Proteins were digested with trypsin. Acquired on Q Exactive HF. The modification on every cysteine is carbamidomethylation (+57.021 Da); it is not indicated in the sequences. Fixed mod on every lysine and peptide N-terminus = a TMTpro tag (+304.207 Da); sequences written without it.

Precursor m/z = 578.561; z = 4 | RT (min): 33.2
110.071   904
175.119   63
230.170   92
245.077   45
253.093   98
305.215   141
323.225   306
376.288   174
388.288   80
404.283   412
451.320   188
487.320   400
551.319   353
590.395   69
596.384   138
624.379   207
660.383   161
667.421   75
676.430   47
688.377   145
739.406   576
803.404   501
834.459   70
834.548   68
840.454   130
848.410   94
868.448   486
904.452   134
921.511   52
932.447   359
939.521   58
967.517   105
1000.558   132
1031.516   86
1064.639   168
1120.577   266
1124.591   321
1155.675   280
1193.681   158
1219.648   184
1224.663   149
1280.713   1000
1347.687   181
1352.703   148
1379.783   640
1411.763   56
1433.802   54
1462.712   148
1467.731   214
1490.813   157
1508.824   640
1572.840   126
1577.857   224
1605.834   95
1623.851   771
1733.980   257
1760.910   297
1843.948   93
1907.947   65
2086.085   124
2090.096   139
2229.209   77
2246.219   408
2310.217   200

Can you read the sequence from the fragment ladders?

Precursor m/z 578.561 at 4+ works out to 2310.215 Da neutral mass.

In the y series, reading runs from the C-terminus and begins at water plus a proton (19.018):
y1 451.320: +432.302 = K(+304.21)
y? 834.548: +383.228 = an unread stretch
y? 1064.639: +230.091 = tentatively E + T, or M + V, order unknown
y? 1193.681: +129.042 = E
y? 1280.713: +87.032 = S
y? 1379.783: +99.070 = V
y? 1508.824: +129.041 = E
y? 1623.851: +115.027 = D
y? 1760.910: +137.059 = H
y? 1907.947: +147.037 = M(+15.99)
What is left from the last y ion to MH+: 403.28 = V with the terminal +304.21

The b ions, taken from the N-terminus, build up from a proton (1.007):
b1 404.283: +403.276 = V with the terminal +304.21
b2 551.319: +147.036 = M(+15.99)
b3 688.377: +137.058 = H
b4 803.404: +115.027 = D
b5 932.447: +129.043 = E
b6 1031.516: +99.069 = V

Sequence with mass gaps: VM(+15.99)HDEVSE[230.091][383.228]K.

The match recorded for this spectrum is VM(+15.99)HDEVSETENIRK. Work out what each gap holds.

TE accounts for the 230.091 gap (calc. 230.090).
NIR accounts for the 383.228 gap (calc. 383.228).
Peptide mass: 2310.213 Da (calculated).

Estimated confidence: 99%
Peak identities: 110.07 is imm(H) | 245.08 is internal DE | 253.09 is internal HD | 305.22 is whole tag | 376.29 is a1 | 404.28 is b1 | 451.32 is y1 | 487.32 is b2-CH4SO | 551.32 is b2 | 590.40 is y2-NH3 | 624.38 is b3-CH4SO | 660.38 is a3 | 688.38 is b3 | 739.41 is b4-CH4SO | 803.40 is b4 | 834.55 is y4 | 868.45 is b5-CH4SO | 904.45 is a5 | 932.45 is b5 | 967.52 is b6-CH4SO | 1031.52 is b6 | 1064.64 is y6 | 1193.68 is y7 | 1280.71 is y8 | 1379.78 is y9 | 1490.81 is y10-H2O | 1508.82 is y10 | 1605.83 is y11-H2O | 1623.85 is y11 | 1760.91 is y12 | 1843.95 is y13-CH4SO | 1907.95 is y13